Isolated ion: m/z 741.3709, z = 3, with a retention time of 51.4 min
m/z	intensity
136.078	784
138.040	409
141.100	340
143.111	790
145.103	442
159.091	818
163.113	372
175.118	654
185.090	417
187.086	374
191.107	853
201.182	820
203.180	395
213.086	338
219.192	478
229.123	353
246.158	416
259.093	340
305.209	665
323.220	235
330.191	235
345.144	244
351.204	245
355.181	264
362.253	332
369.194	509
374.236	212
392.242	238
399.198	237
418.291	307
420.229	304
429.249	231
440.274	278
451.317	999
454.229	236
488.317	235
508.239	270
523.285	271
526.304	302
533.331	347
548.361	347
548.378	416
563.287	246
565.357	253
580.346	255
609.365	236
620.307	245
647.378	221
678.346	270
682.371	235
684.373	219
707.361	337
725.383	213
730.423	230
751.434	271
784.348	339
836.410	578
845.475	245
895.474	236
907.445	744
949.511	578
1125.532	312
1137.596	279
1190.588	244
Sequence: [+304.2054]-SWEEAFAAAGFGGWK[+304.2054] (99%)
Modified residues: an iTRAQ 8-plex tag on the N-terminus and an iTRAQ 8-plex tag on K15
Calculated mass: 2221.1418 Da
Error: -22.9 ppm
Backbone bonds with an ion: 7 of 14
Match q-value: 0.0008
Observed mass: 2221.091 Da
Order not shown by the fragments: W2-E3, F6-A7, A8-F11, G12-W14
Assignments:
159.091	Imm-W
305.209	tag ion
392.242	b(1)+
451.317	y(1)+
707.361	b(3)+
751.434	y(4)+
836.410	b(4)+
907.445	b(5)+
1125.532	b(7)+

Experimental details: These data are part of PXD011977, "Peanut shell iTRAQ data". The sample was prepared from Arachis hypogaea. Sample details: run type: fraction series; material: shell; extract: high-pH reversed-phase peptide fraction; itraq channels: mixed treatment conditions. Protein cleavage by trypsin. Measurements were performed with TripleTOF 5600 as the instrument.